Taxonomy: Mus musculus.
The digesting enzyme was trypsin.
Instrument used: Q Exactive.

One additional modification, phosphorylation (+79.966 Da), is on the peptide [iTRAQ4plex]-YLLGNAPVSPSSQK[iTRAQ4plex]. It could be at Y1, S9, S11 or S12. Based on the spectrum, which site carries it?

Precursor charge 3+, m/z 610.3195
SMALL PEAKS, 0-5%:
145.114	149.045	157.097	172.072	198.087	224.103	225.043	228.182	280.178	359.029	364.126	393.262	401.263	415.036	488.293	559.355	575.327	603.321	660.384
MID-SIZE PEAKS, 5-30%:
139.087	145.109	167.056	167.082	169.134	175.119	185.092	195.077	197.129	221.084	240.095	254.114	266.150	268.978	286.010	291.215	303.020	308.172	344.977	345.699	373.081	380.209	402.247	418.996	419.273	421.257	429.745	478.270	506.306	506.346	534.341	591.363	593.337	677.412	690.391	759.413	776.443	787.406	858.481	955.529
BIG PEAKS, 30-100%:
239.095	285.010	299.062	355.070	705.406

y5^2 at 345.699, y4 at 593.337 and y5 at 690.391 can be explained by S9 but not by S11. Ion evidence (y3 at 506.306, y4 at 593.337 and y5 at 690.391) fits S9, not S12. b2 at 421.257, b5 at 705.406 and b6 at 776.443 can be explained by S9 but not by Y1. Site = S9; peptide = [iTRAQ4plex]-YLLGNAPVS[Phospho]PSSQK[iTRAQ4plex].

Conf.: near certain
Matched peaks:
y1 291.215
y2 419.273
y3 506.306
y4 593.337
y5 690.391
y5^2 345.699
b1 308.172
b2 421.257
b3 534.341
b4 591.363
b5 705.406
b6 776.443
y2-18 401.263
y2-17 402.247
y3-18 488.293
y4-18 575.327
y6-98^2 380.209
y7-98 858.481
y7-98^2 429.745
y8-98^2 478.270
b6-17 759.413
b8-17 955.529
a1 280.178
a2 393.262
a3 506.346
a5 677.412
PS-28 internal 157.097
PS-18 internal 167.082
PV-28 internal 169.134
GN internal 172.072
PS internal 185.092
PV internal 197.129
PVS[Phospho] internal 364.126
whole tag 145.109